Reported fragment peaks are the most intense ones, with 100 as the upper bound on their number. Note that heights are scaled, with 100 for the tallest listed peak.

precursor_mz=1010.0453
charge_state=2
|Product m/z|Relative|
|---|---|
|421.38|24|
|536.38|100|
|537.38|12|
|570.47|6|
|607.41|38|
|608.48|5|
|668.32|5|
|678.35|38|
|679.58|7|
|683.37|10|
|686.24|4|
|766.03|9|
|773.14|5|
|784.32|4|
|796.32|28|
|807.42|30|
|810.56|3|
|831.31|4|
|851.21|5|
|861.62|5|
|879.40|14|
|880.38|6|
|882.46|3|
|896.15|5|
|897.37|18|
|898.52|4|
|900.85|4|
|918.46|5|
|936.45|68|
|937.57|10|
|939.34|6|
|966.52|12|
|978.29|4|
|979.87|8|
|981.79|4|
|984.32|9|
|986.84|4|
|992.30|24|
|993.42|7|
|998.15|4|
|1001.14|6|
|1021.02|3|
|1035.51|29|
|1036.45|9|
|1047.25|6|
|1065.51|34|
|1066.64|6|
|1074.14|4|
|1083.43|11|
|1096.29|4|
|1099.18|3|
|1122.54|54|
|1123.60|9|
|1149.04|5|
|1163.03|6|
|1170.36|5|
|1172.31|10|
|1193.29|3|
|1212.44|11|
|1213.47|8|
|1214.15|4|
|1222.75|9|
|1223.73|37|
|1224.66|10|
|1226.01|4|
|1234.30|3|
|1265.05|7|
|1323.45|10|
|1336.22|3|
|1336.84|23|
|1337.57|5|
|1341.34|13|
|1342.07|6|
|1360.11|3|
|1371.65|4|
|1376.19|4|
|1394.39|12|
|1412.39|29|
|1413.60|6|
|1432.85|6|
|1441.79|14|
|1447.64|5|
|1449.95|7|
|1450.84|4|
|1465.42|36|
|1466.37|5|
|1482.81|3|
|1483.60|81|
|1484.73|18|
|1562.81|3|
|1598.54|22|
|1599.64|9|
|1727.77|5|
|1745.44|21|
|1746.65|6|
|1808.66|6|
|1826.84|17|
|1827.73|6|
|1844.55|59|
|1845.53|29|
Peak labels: 421.38 y3; 536.38 y4; 537.38 y4 isotope; 570.47 b5; 607.41 y5; 608.48 y5 isotope; 678.35 y6; 683.37 b6; 796.32 b7; 807.42 y7; 879.40 b8-H2O; 880.38 b8-H2O isotope; 896.15 y16(2+); 897.37 b8; 898.52 b8 isotope; 918.46 y8-H2O; 936.45 y8; 937.57 y8 isotope; 966.52 b9-H2O; 984.32 b9; 1001.14 p-H2O(2+); 1035.51 y9; 1036.45 y9 isotope; 1065.51 b10-H2O; 1066.64 b10-H2O isotope; 1083.43 b10; 1122.54 y10; 1123.60 y10 isotope; 1212.44 b11; 1213.47 b11 isotope; 1223.73 y11; 1224.66 y11 isotope; 1336.84 y12; 1432.85 y13-NH3; 1449.95 y13; 1450.84 y13 isotope; 1483.60 b14; 1484.73 b14 isotope; 1562.81 y14; 1727.77 b16-H2O; 1826.84 b17-H2O; 1827.73 b17-H2O isotope
Peptide call: LDLDLLLTSVEEAADFVR, probability 0.90
Elemental formula: C90H147N21O31 | Calculated mass: 2018.0572 Da | Matched intensity: 62%

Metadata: Organisms in this study: Bathymodiolus thermophilus and Bathymodiolus azoricus. Digestion of the proteins employed trypsin. Fragment masses are of low resolution, good to about 0.5 m/z.